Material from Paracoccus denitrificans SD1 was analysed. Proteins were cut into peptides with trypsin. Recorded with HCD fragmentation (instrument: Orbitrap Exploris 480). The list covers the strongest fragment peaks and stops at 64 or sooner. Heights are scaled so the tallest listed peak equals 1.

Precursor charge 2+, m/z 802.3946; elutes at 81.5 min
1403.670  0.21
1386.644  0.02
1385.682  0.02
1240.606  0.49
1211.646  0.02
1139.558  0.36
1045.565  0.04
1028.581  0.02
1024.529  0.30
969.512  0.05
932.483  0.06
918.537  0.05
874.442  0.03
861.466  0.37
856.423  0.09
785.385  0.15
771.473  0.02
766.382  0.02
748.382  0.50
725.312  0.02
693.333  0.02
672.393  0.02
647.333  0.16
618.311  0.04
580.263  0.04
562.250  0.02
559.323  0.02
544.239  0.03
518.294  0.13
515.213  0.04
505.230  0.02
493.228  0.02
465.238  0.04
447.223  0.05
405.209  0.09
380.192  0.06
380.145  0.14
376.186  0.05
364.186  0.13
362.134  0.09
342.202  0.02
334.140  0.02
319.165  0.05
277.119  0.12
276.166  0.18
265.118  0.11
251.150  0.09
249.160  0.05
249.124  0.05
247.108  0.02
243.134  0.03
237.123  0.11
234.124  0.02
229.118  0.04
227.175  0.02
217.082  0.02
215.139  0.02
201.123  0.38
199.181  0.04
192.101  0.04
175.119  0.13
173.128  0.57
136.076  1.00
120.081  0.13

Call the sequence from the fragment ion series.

For precursor m/z 802.3946 and charge 2+: neutral mass 1602.775 Da.

y-ion series, C-terminus onward, starting at 19.018 (water plus a proton):
y1 175.119: +156.101 = R
y2 276.166: +101.047 = T
y3 405.209: +129.043 = E
y4 518.294: +113.085 = L/I
y5 647.333: +129.039 = E
y6 748.382: +101.049 = T
y7 861.466: +113.084 = L/I
y8 1024.529: +163.063 = Y
y9 1139.558: +115.029 = D
y10 1240.606: +101.048 = T
y11 1403.670: +163.064 = Y
How far from the last y ion to MH+? 200.11 = a gap that may be L/I + S, or T + V (this step gives no order)

b series from the N-terminal end, starting value H+ (1.007):
b2 201.123: +200.116 = a gap that may be L/I + S, or T + V (this step gives no order)
b3 364.186: +163.063 = Y
b4 465.238: +101.052 = T
b5 580.263: +115.025 = D

So far the sequence reads <200.116>YTDYLTELETR, with masses in place of the unread parts. Mass does not tell L from I, so L stands for either.

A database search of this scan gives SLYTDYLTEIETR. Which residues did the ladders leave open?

200.116 Da is SL, whose residues add up to 200.116.
Total: 1602.778 Da calculated, 1602.775 Da from the precursor.

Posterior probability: 0.99
What each peak is: 136.076 is imm Y, 173.128 is a2, 175.119 is y1, 201.123 is b2, 215.139 is int. LT, 217.082 is int. TD, 237.123 is int. YT-CO, 243.134 is int. EI, 247.108 is int. YT-H2O, 265.118 is int. YT, 276.166 is y2, 362.134 is int. YTD-H2O, 364.186 is b3, 380.145 is int. YTD, 405.209 is y3, 447.223 is b4-H2O, 465.238 is b4, 493.228 is int. LYTD, 518.294 is y4, 562.250 is b5-H2O, 580.263 is b5, 647.333 is y5, 693.333 is y11-H2O++, 725.312 is b6-H2O, 748.382 is y6, 861.466 is y7, 1024.529 is y8, 1139.558 is y9, 1240.606 is y10, 1386.644 is y11-NH3, 1403.670 is y11